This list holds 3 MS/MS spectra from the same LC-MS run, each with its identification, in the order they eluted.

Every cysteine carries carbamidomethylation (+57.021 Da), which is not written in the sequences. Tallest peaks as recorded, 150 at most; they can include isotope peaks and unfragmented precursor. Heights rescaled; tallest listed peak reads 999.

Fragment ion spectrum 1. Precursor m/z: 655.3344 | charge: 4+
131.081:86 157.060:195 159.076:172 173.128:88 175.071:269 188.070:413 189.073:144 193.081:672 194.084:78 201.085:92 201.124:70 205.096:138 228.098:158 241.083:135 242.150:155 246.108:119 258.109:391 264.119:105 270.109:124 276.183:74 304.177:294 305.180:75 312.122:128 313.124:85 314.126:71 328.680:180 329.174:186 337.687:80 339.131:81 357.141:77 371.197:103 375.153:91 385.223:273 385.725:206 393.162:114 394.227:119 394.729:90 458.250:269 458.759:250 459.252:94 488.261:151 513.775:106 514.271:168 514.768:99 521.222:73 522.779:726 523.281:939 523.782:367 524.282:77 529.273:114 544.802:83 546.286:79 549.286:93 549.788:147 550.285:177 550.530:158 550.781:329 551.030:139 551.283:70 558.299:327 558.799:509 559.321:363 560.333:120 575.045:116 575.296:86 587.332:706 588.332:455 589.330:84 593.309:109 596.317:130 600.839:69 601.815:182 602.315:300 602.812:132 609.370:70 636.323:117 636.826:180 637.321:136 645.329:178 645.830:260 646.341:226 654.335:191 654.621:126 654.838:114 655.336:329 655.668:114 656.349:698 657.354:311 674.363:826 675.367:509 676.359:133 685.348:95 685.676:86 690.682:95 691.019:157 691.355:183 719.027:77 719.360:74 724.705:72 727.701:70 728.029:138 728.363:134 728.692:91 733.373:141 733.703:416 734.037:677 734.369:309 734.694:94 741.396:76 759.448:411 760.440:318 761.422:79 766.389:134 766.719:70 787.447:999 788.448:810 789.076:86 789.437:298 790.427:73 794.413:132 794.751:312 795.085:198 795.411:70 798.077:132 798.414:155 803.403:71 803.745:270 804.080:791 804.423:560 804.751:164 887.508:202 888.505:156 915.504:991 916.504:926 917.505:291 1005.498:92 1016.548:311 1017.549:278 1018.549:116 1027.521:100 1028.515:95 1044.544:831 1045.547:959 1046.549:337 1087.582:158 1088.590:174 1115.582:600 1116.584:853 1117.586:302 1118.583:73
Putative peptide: RFPSVSLQEASSFFQRDRPARH
Assignment confidence: fairly confident
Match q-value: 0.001
Observed mass: 2617.308 Da
Explained peaks: internal ASS-H2O 228.10 | internal ASS 246.11 | a2 276.18 | b2 304.18 | b2+i 305.18 | b6-H2O^2 328.68 | b6-NH3^2 329.17 | b6^2 337.69 | internal EASS 375.15 | b7-H2O^2 385.22 | b7-H2O^2+i 385.73 | b7^2 394.23 | b7^2+i 394.73 | b8^2 458.25 | b4 488.26 | b9-H2O^2 513.78 | b9-NH3^2 514.27 | b9-NH3^2+i 514.77 | b9^2 522.78 | b9^2+i 523.28 | b9^2+2i 523.78 | b9^2+3i 524.28 | b10-H2O^2 549.29 | b10-NH3^2 549.79 | b10-NH3^2+i 550.29 | b10^2 558.30 | b5 587.33 | b5+i 588.33 | b5+2i 589.33 | b11^2 601.82 | b12-H2O^2 636.32 | b12-H2O^2+i 636.83 | b12^2 645.33 | b12^2+i 645.83 | prec^4 655.34 | b6 674.36 | b6+i 675.37 | a7 759.45 | b7 787.45 | b7+i 788.45 | a8 887.51 | a8+i 888.51 | b8 915.50 | b8+i 916.50 | b8+2i 917.51 | a9 1016.55 | a9+i 1017.55 | a9+2i 1018.55 | b9-NH3 1027.52 | b9 1044.54 | b9+i 1045.55 | b9+2i 1046.55 | b10 1115.58

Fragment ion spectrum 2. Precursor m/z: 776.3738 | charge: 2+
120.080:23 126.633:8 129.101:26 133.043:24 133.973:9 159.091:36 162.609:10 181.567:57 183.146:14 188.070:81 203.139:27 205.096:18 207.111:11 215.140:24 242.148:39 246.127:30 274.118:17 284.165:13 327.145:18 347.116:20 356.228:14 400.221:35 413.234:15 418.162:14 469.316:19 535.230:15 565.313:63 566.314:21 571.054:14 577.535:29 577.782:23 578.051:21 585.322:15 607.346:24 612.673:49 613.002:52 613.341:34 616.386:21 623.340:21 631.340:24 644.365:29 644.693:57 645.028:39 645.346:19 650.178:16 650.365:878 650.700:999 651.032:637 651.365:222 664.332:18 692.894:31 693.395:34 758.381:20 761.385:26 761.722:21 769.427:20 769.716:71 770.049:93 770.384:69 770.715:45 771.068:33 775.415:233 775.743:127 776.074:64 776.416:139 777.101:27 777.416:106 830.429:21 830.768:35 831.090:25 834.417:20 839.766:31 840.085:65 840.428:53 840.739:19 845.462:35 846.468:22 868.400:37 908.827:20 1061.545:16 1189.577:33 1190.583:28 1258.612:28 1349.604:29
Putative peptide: KNLLFNDNTECLA
Assignment confidence: fairly confident
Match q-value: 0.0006
Observed mass: 1550.733 Da
Explained peaks: imm(F) 120.08 | imm(C(cam)) 133.04 | y2 203.14 | b3 356.23 | b4 469.32 | b5 616.39 | b7 845.46 | b7+i 846.47 | b10 1189.58 | b10+i 1190.58 | b11 1349.60

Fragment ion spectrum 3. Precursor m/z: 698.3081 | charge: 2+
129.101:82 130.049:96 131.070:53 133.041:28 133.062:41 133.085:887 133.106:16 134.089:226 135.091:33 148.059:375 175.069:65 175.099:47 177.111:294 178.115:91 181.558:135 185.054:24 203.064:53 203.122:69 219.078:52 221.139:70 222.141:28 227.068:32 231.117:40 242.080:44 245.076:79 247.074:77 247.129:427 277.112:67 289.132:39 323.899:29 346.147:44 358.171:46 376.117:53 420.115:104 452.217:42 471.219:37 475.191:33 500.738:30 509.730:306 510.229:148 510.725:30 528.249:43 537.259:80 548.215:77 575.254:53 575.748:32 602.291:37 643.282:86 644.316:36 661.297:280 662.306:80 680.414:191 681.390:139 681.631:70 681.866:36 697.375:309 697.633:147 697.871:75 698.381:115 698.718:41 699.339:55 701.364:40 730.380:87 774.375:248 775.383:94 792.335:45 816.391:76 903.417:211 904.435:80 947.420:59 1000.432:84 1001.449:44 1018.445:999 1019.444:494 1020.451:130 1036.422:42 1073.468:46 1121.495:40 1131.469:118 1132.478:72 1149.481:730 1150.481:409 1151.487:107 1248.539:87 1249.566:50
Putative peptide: DSGCKLLEDMVE
Assignment confidence: confident
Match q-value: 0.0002
Observed mass: 1394.602 Da
Explained peaks: y1-H2O 130.05 | imm(C(cam)) 133.04 | y1 148.06 | a2 175.07 | b2-H2O 185.05 | b2 203.06 | internal MV-CO 203.12 | internal DM-CO 219.08 | internal MV 231.12 | b3-H2O 242.08 | internal ED 245.08 | internal DM 247.07 | y2 247.13 | internal CK 289.13 | internal EDM 376.12 | b4 420.12 | b8^2 452.22 | y4-H2O 475.19 | b9^2 509.73 | b9^2+i 510.23 | b5 548.22 | b10^2 575.25 | b6-H2O 643.28 | b6 661.30 | b6+i 662.31 | b7 774.38 | b7+i 775.38 | b8 903.42 | b9-H2O 1000.43 | b9 1018.45 | b9+i 1019.44 | b9+2i 1020.45 | a10 1121.50 | b10-H2O 1131.47 | b10-H2O+i 1132.48 | b10 1149.48 | b10+i 1150.48 | b10+2i 1151.49 | b11 1248.54

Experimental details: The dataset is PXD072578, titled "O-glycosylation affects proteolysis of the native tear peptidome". Sample: Homo sapiens. Sample conditions: material: tear fluid; extract: endogenous peptides (10 kDa filtrate). No protease was used to prepare these peptides. Spectra were recorded on Orbitrap Eclipse using HCD fragmentation.